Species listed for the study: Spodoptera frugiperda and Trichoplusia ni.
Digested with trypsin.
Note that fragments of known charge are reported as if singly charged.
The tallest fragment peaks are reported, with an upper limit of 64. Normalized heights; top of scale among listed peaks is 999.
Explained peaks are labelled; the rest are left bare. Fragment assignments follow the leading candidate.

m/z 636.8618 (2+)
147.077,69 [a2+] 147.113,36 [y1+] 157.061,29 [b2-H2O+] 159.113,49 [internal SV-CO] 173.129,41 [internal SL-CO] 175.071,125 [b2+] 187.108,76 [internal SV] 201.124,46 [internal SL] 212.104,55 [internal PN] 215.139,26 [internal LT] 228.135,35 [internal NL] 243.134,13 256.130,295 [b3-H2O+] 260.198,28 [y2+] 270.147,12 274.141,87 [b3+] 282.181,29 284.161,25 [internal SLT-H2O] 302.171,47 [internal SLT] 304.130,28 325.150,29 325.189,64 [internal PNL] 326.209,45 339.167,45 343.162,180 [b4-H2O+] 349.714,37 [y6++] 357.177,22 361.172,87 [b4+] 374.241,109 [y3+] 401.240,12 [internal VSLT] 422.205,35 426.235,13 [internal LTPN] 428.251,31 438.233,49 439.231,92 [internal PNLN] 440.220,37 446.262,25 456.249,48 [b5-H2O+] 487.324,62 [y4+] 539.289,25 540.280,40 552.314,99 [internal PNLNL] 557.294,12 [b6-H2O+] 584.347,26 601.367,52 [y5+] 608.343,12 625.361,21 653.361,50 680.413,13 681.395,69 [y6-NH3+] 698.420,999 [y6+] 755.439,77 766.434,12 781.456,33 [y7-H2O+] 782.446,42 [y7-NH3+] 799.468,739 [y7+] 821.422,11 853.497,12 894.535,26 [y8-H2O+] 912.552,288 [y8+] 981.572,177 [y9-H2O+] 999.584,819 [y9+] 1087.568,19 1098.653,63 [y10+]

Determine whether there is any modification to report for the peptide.
Negative.

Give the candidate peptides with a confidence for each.
1. SSVSLTPNLNLK 99%

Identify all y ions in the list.
y1, y2, y3, y4, y5, y6, y7, y8, y9 and y10.

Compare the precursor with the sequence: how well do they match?
The calculated m/z equals 636.8615; accordingly, the error equals +0.4 ppm.